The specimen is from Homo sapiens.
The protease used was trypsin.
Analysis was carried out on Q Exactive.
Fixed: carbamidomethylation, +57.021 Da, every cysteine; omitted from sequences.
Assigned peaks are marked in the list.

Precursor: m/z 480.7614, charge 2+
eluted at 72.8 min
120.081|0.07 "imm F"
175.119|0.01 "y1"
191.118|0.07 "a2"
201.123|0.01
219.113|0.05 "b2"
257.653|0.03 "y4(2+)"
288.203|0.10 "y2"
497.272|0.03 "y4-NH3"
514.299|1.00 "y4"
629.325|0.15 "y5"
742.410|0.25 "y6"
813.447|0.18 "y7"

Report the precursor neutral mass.
It is 959.508 Da, since (m/z − 1.00728) × 2 gives that value.

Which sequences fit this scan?
FAIDPELR, 0.99

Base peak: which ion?
The ion y4 gives the peak at m/z 514.299; it corresponds to the last 4 residues (PELR), charge 1+.

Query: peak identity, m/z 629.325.
m/z 629.325 = y5; the last 5 residues (DPELR), charge 1+.

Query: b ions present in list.
b2.